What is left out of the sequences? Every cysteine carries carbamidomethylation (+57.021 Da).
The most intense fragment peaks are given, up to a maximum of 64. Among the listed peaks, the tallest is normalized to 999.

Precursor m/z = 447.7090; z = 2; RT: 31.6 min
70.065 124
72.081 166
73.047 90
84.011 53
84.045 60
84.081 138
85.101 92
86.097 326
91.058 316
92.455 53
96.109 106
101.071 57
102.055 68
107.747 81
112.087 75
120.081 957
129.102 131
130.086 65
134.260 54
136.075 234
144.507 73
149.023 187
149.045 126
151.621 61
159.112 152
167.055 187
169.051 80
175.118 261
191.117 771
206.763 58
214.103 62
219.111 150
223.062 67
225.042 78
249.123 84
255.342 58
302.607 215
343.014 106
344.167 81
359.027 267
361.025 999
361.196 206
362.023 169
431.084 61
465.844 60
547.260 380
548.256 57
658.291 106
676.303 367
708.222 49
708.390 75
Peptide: AFEGEWR
Probability correct: 0.95
Mods: none; Formula: C41H55N11O12; Explained intensity: 39%; Taxon: Aspergillus brasiliensis; Measured neutral mass: 893.403 Da
Peak identities: 84.045 [Imm-E-H2O]; 102.055 [Imm-E]; 112.087 [Imm-R-NH3]; 120.081 [Imm-F]; 175.118 [y1+]; 191.117 [a2+]; 219.111 [b2+]; 344.167 [y2-NH3+]; 361.196 [y2+]; 547.260 [y4+]; 658.291 [y5-H2O+]; 676.303 [y5+]

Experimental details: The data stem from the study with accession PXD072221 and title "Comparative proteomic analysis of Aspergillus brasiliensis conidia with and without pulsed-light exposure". Source species: Aspergillus brasiliensis CBS 101740. Sample details: strain: CBS 101740; material: conidia; treatment: untreated control; dose: 0 J/cm2. Digestion: trypsin. Source instrument: Q Exactive HF.